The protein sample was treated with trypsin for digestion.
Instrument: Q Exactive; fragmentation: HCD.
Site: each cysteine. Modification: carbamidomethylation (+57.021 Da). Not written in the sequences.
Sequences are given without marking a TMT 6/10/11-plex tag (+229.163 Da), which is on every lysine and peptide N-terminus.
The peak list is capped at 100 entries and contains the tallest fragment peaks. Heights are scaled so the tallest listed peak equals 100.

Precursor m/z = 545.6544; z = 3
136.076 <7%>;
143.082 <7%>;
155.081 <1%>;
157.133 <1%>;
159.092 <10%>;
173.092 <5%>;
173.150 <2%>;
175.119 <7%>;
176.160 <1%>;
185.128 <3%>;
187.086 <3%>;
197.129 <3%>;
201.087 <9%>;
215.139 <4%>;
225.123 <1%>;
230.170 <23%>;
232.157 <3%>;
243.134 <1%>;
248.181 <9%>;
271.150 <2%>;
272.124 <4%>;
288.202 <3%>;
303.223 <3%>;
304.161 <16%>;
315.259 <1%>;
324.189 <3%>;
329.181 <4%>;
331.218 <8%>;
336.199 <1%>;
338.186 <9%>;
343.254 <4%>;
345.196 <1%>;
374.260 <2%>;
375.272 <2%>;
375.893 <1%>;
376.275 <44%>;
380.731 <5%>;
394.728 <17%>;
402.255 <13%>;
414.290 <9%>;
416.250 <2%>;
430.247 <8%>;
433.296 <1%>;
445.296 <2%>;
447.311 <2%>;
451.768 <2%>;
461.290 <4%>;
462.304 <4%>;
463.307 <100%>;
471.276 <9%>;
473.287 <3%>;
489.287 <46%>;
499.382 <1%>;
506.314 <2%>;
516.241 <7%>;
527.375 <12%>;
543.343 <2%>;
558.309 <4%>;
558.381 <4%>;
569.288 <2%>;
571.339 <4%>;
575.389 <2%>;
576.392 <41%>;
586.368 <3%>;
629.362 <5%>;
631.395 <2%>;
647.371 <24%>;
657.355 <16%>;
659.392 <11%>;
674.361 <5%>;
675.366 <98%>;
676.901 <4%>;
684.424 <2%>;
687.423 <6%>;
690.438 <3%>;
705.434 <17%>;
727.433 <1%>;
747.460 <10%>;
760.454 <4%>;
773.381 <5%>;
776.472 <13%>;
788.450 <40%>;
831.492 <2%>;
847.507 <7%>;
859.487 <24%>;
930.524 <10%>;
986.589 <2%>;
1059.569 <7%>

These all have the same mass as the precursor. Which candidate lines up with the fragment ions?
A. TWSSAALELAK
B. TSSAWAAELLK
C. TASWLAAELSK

Option C.

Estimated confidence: very high
Ion assignments:
mz,ion
463.307,y_2
675.366,b_4
489.287,b_3
376.275,y_1
576.392,y_3
788.450,b_5
647.371,a_4
859.487,b_6
230.170,tag ion
705.434,y_4
657.355,b_4-H2O
402.255,b_2
776.472,y_5
930.524,b_7
159.092,W immonium
201.087,internal AE
471.276,b_3-H2O
331.218,b_1
847.507,y_6
143.082,internal AA
1059.569,b_8
687.423,y_4-H2O
173.092,internal AE-CO
760.454,a_5
215.139,internal EL-CO
558.381,y_3-H2O
272.124,internal AAE
461.290,a_3
303.223,a_1
232.157,y_2++
185.128,internal LA
374.260,a_2
445.296,y_2-H2O
831.492,a_6
225.123,internal EL-H2O
243.134,internal EL
157.133,internal LA-CO
Probably mixed in: IALYGLGSIPDER [z=3] - y_1 175.119, y_2 304.161, b_2 414.290, y_4 516.241, b_3 527.375, b_4 690.438, b_5 747.460, y_7 773.381